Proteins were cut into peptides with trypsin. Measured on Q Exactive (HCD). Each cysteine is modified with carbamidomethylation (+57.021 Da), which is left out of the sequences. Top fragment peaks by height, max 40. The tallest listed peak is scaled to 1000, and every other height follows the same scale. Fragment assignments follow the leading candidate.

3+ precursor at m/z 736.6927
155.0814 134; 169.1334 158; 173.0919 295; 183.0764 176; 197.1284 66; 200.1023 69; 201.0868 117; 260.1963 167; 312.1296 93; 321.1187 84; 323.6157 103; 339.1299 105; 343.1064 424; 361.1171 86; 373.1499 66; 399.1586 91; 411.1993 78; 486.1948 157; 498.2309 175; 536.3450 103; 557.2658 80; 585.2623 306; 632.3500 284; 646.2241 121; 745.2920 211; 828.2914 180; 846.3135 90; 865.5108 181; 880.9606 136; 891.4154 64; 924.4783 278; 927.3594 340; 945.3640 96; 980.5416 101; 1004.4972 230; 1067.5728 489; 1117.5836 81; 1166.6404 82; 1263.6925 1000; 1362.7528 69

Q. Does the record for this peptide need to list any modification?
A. Yes. Modification list: a diglycine remnant of ubiquitin on K15.

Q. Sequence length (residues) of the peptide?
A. 19 residues long.

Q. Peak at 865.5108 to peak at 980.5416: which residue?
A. The distance between the peaks is 115.0308, which fits the residue mass of aspartate (D), 115.0269.

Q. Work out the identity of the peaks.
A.
260.1963  y2 +LK
536.3450  y4 +YI
865.5108  y6 +SK(gg)
980.5416  y7 +D
1067.5728  y8 +S
1166.6404  y9 +V
1263.6925  y10 +P
632.3500  y10^2+
1362.7528  y11 +V
880.9606  y15^2+
924.4783  y16^2+ +S
1004.4972  y17^2+ +C
201.0868  b2 +EA
361.1171  b3 +C
945.3640  b9
183.0764  b2-H2O
343.1064  b3-H2O
828.2914  b8-H2O
927.3594  b9-H2O
173.0919  a2
169.1334  int. VP-CO
197.1284  int. VP
312.1296  int. SSH
399.1586  int. SSSH
411.1993  int. SSHV

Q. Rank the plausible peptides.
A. EACSSSSHVPVSDSK(gg)YILK 99%

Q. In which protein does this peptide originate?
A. Ras association domain-containing protein 4 (Rassf4, Q8CB96), residues 3 to 21.

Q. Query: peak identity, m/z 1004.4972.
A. The ion observed at m/z 1004.4972 is y17^2+. It represents the last 17 residues (CSSSSHVPVSDSKYILK), charge 2+.

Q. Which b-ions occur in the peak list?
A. b2, b3 and b9.

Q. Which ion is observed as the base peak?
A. The signal at m/z 1263.6925 corresponds to y10, namely the last 10 residues (PVSDSKYILK), charge 1+.